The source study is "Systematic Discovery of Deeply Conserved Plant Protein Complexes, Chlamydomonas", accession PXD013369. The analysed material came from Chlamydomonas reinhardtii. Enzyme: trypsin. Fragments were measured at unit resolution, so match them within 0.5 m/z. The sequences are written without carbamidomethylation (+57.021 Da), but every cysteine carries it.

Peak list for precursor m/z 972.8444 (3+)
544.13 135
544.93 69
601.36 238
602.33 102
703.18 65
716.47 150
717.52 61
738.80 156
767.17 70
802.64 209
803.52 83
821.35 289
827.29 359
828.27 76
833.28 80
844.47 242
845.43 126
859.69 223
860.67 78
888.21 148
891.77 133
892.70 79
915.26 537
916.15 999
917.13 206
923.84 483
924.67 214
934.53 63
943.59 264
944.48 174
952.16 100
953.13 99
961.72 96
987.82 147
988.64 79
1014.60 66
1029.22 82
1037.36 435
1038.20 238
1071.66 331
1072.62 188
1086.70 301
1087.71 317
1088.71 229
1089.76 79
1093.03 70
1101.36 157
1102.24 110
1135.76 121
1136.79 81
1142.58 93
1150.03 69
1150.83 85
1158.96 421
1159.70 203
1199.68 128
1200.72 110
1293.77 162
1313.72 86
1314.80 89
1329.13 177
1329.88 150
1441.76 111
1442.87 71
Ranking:
  KPALKPAAAGTEPTAAGANGAGAVQDPTAAGGK (strong, 90%)
Modified residues: none | Molecular formula: C124H206N38O43 | Precursor error: +0.4 ppm | Bonds covered: 14 of 32 | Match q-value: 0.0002 | From protein: tRNA-dihydrouridine(47) synthase [NAD(P)(+)] (CHLRE_04g229948v5, A0A2K3DUZ8) | Position in protein: 17-49 | Neutral mass: 2915.511 Da
Annotated peaks: 601.36 -> y7, 716.47 -> y8, 844.47 -> y9, 943.59 -> y10, 1014.60 -> y11, 1071.66 -> y12, 1142.58 -> y13, 1199.68 -> y14, 1313.72 -> y15, 1441.76 -> y17, 891.77 -> y21++, 1135.76 -> b12, 703.18 -> b15++, 738.80 -> b16++, 767.17 -> b17++, 802.64 -> b18++, 859.69 -> b19++, 888.21 -> b20++, 923.84 -> b21++, 952.16 -> b22++, 987.82 -> b23++, 1037.36 -> b24++, 1101.36 -> b25++, 1158.96 -> b26++, 1329.13 -> b30++, 602.33 -> y7 isotope, 717.52 -> y8 isotope, 845.43 -> y9 isotope, 944.48 -> y10 isotope, 1072.62 -> y12 isotope, 1136.79 -> b12 isotope, 1200.72 -> y14 isotope, 1314.80 -> y15 isotope, 1442.87 -> y17 isotope